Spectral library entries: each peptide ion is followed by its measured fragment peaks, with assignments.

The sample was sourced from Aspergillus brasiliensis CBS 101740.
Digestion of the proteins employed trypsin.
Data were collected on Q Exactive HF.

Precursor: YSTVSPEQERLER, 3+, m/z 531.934
1. (110.07 | 21.7)
2. (113.72 | 7.3)
3. (129.10 | 18.2)
4. (130.09 | 7.3)
5. (136.08 | 100.0) = imm Y
6. (147.11 | 8.0)
7. (152.14 | 6.8)
8. (173.13 | 11.2) = internal TV-CO
9. (175.12 | 37.1) = y1
10. (185.13 | 7.2)
11. (201.12 | 9.5) = internal TV
12. (223.11 | 21.3) = a2
13. (233.09 | 9.0) = b2-H2O
14. (285.21 | 6.8)
15. (288.20 | 10.7)
16. (302.58 | 15.9)
17. (302.61 | 14.3)
18. (313.75 | 7.3)
19. (322.19 | 15.1)
20. (415.72 | 12.3) = y6²⁺
21. (490.74 | 6.7)
22. (510.28 | 10.6)
23. (522.28 | 15.3)
24. (528.77 | 29.8) = y8²⁺
25. (563.78 | 8.5) = y9-NH3²⁺
26. (572.29 | 83.7) = y9²⁺
27. (621.82 | 23.5) = y10²⁺
28. (672.35 | 52.8) = y11²⁺
29. (698.36 | 10.5)
30. (706.85 | 7.8) = y12-H2O²⁺
31. (715.87 | 33.7) = y12²⁺
32. (820.34 | 17.6)
33. (1015.84 | 7.5)
Posterior probability: 99%

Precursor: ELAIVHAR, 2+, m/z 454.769
1. (64.64 | 7.9)
2. (67.16 | 7.5)
3. (70.07 | 18.4)
4. (70.61 | 7.5)
5. (72.08 | 24.4) = imm V
6. (72.27 | 7.2)
7. (84.04 | 12.4) = imm E-H2O
8. (84.08 | 21.4)
9. (86.10 | 100.0) = imm L/I
10. (102.06 | 10.8) = a1
11. (107.74 | 10.4)
12. (110.07 | 29.0) = imm H
13. (120.08 | 7.9)
14. (129.10 | 36.5)
15. (136.07 | 16.5)
16. (147.11 | 9.9)
17. (159.11 | 22.6)
18. (173.13 | 14.7)
19. (175.12 | 33.2) = y1
20. (187.14 | 22.9)
21. (197.13 | 15.2)
22. (215.14 | 44.2) = a2
23. (219.15 | 10.1)
24. (223.76 | 9.1)
25. (243.13 | 14.9) = b2
26. (246.16 | 11.1) = y2
27. (333.70 | 8.0) = y6²⁺
28. (339.77 | 8.8)
29. (360.91 | 10.1)
30. (378.92 | 12.3)
31. (383.21 | 24.7) = y3
32. (482.28 | 30.8) = y4
33. (595.36 | 11.2) = y5
34. (653.18 | 10.9)
35. (666.40 | 26.4) = y6
Posterior probability: 99%

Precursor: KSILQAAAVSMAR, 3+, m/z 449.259
1. (101.07 | 12.4) = imm Q
2. (107.74 | 8.6)
3. (120.08 | 100.0)
4. (129.10 | 31.2)
5. (130.09 | 10.2)
6. (131.12 | 7.3)
7. (136.08 | 28.1)
8. (143.12 | 7.4)
9. (147.11 | 14.5)
10. (156.54 | 7.6)
11. (157.13 | 8.4)
12. (158.87 | 10.1)
13. (175.12 | 27.1) = y1
14. (177.10 | 8.8)
15. (178.05 | 12.7)
16. (185.16 | 10.4)
17. (196.14 | 9.1)
18. (197.13 | 9.1)
19. (214.15 | 8.2)
20. (224.14 | 10.4)
21. (226.12 | 8.7)
22. (229.13 | 6.2) = y2-NH3
23. (233.16 | 15.2)
24. (242.15 | 10.2) = internal AAV
25. (244.16 | 17.3)
26. (261.16 | 25.5)
27. (284.20 | 7.5)
28. (302.58 | 14.0)
29. (338.21 | 8.5)
30. (363.02 | 12.5)
31. (374.24 | 8.5)
32. (377.20 | 8.0) = y3
33. (440.78 | 15.1)
34. (442.30 | 12.2) = b4
35. (445.27 | 21.1)
36. (464.23 | 62.3) = y4
37. (467.84 | 27.0)
38. (469.22 | 7.7)
39. (544.34 | 20.1)
40. (563.29 | 24.3) = y5
41. (570.35 | 14.3) = b5
42. (572.32 | 10.4)
43. (634.33 | 34.8) = y6
44. (636.33 | 14.5)
45. (641.39 | 26.7) = b6
46. (656.40 | 9.9)
47. (657.42 | 8.9)
48. (730.38 | 7.2)
49. (750.38 | 10.9)
Posterior probability: 99%

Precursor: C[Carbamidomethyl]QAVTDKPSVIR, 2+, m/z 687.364
1. (96.09 | 3.8)
2. (110.20 | 3.5)
3. (121.62 | 4.5)
4. (129.10 | 11.3)
5. (130.47 | 3.5)
6. (131.45 | 4.5)
7. (133.04 | 36.9) = a1
8. (136.27 | 3.9)
9. (175.12 | 22.7) = y1
10. (178.06 | 59.9)
11. (181.06 | 11.0)
12. (198.09 | 9.5)
13. (211.70 | 3.3)
14. (234.09 | 3.8)
15. (261.10 | 4.2) = a2
16. (271.08 | 6.1) = b2-H2O
17. (272.07 | 14.8) = b2-NH3
18. (288.20 | 5.9) = y2
19. (289.10 | 79.1) = b2
20. (327.16 | 4.4)
21. (342.12 | 8.9) = b3-H2O
22. (343.11 | 14.3) = b3-NH3
23. (360.13 | 95.7) = b3
24. (414.18 | 4.5)
25. (428.11 | 3.6)
26. (431.21 | 9.9) = a4
27. (442.18 | 4.2) = b4-NH3
28. (458.27 | 6.7) = y8²⁺
29. (459.20 | 18.7) = b4
30. (507.80 | 7.8) = y9²⁺
31. (543.32 | 18.1) = y10²⁺
32. (571.35 | 59.5) = y5
33. (598.34 | 4.9) = y11-H2O²⁺
34. (598.84 | 7.4) = y11-NH3²⁺
35. (607.33 | 4.1)
36. (624.34 | 11.3)
37. (669.84 | 7.0)
38. (670.34 | 6.7)
39. (678.36 | 11.2) = prec-H2O²⁺
40. (678.86 | 21.7)
41. (679.35 | 5.5)
42. (699.45 | 78.5) = y6
43. (814.48 | 30.2) = y7
44. (915.52 | 100.0) = y8
45. (1014.59 | 45.3) = y9
46. (1085.63 | 72.9) = y10
47. (1215.24 | 5.0)
Posterior probability: 99%

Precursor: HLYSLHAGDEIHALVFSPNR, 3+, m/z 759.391
1. (175.12 | 31.8) = y1
2. (176.51 | 24.3)
3. (203.10 | 26.8)
4. (209.10 | 34.8) = internal HA
5. (214.17 | 27.5)
6. (223.15 | 100.0) = a2
7. (227.36 | 28.7)
8. (251.15 | 92.6) = b2
9. (281.87 | 24.7)
10. (288.20 | 40.8)
11. (473.24 | 40.3) = y4
12. (539.61 | 24.6)
13. (549.16 | 26.1)
14. (562.26 | 44.7) = b10²⁺
15. (574.83 | 30.7)
16. (620.31 | 39.9) = y5
17. (719.38 | 84.9) = y6
18. (831.92 | 51.3) = y15²⁺
19. (832.44 | 99.0)
20. (903.50 | 80.0) = y8
21. (994.01 | 34.7)
22. (1040.57 | 33.7) = y9
23. (1236.59 | 30.8) = b11
24. (1454.74 | 37.8) = y13
25. (2160.19 | 38.3)
Posterior probability: 99%